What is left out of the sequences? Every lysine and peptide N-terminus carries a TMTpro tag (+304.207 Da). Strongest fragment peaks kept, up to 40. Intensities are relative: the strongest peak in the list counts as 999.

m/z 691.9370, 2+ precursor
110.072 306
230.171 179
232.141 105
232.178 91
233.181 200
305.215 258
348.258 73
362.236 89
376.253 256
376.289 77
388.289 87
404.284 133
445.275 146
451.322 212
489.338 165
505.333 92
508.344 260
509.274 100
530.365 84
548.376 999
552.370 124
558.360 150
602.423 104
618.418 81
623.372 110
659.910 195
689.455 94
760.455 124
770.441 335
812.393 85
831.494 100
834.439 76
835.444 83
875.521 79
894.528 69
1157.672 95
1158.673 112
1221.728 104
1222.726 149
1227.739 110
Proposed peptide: AILNDTK - moderate, 80% or ALLDNTK - very weak, 10%
Another sequence also explains some of the peaks.
Precursor neutral mass: 1381.859 Da
Fragment annotation under the best match: whole tag 305.215; b1 376.253; y1 451.322; b2 489.338; y2 552.370; b3 602.423; b5 831.494; a1 348.258; y5 894.528

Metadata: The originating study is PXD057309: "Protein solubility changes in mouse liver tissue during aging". The sample was obtained from Mus musculus. Conditions of this sample: run type: fraction series; material: liver; fraction: 48. The proteins had been digested by trypsin. Fragmentation was carried out by HCD, with Orbitrap Exploris 480 as the instrument.